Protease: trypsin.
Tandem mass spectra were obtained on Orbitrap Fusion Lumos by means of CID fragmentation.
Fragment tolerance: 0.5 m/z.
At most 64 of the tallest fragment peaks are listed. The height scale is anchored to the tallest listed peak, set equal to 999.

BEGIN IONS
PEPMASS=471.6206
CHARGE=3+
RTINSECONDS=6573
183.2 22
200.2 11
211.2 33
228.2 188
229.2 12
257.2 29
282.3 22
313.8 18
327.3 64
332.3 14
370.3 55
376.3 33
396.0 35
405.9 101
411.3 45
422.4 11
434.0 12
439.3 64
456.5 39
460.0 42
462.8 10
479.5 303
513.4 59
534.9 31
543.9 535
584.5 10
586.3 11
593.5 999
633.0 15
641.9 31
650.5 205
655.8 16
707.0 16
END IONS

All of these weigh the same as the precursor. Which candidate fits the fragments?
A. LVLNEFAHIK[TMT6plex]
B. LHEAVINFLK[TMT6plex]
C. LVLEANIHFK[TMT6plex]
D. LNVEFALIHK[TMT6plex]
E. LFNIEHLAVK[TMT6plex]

LNVEFALIHK[TMT6plex] (D).

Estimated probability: 0.99
Fragment matches:
- y1, 376.3
- y2, 513.4
- y2^2+, 257.2
- y4^2+, 370.3
- y5^2+, 405.9
- y6^2+, 479.5
- y7^2+, 543.9
- y8^2+, 593.5
- y9^2+, 650.5
- b2, 228.2
- b3, 327.3
- b4, 456.5
- y7-18^2+, 534.9
- b2-17, 211.2
- b4-17, 439.3